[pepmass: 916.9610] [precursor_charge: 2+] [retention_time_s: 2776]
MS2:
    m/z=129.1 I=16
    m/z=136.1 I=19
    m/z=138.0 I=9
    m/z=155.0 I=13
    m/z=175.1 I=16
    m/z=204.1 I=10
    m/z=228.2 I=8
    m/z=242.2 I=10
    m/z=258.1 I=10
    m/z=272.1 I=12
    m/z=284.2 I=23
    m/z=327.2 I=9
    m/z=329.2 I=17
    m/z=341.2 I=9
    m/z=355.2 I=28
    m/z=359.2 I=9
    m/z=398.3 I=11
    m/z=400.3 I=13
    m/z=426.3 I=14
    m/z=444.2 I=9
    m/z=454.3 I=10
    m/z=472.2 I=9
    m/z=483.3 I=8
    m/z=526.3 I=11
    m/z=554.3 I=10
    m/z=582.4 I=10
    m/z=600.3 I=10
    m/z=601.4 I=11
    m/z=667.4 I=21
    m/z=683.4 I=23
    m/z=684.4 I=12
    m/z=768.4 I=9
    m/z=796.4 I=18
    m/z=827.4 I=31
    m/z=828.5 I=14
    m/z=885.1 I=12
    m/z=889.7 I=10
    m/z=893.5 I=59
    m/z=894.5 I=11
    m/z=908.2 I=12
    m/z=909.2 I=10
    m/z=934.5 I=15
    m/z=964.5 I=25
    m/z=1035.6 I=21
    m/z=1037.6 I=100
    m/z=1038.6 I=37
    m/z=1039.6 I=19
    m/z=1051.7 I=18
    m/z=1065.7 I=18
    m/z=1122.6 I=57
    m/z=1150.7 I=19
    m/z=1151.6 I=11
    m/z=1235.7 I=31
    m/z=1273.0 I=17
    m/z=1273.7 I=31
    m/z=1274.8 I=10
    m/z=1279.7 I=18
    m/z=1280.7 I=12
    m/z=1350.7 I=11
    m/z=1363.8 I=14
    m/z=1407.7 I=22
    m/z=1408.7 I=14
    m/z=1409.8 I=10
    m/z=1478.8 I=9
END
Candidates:
1. PGEAAGAELPLPEAGGPGSR (confidence 98%)
Formula: C78H125N23O28
Mass error: +0.5 ppm
Share of listed intensity explained: 53%
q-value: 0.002
Source protein: NAC-alpha domain-containing protein 1 (Nacad, Q5SWP3)
Location: 70-89
Species: Mus musculus
Precursor neutral mass: 1831.907 Da
Termini: one end was not made by the enzyme
Annotated peaks:
  155.0 b2
  175.1 y1
  284.2 b3
  327.2 a4
  355.2 b4
  398.3 y4-H2O or a5
  426.3 b5
  483.3 b6
  526.3 a7
  554.3 b7
  601.4 y7
  683.4 b8
  684.4 b8 isotope
  768.4 a9
  796.4 b9
  827.4 y9
  828.5 y9 isotope
  893.5 b10
  894.5 b10 isotope
  908.2 prec-H2O++
  1037.6 y11
  1038.6 y11 isotope
  1150.7 y12
  1151.6 y12 isotope
  1279.7 y13
  1280.7 y13 isotope
  1350.7 y14
  1407.7 y15
  1408.7 y15 isotope
  1478.8 y16

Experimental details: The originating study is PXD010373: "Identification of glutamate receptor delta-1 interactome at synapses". Source species: Mus musculus. The study maps proteins that bind the glutamate receptor delta-1 (GluD1) at developing synapses, to explain how it organises inhibitory synapses. GluD1 was immunoprecipitated from synaptic membrane fractions of postnatal day 15 mouse brains in three independent replicates, each compared with a control pull-down using total rabbit IgG. Sample details: strain: Swiss; material: brain synaptic membrane fraction; time: postnatal day 15; extract: immunoprecipitation, on-bead tryptic digest. Proteins were proteolysed with trypsin. Recorded with HCD fragmentation (instrument: Orbitrap Fusion Lumos). Fragments were measured at unit resolution, so match them within 0.5 m/z.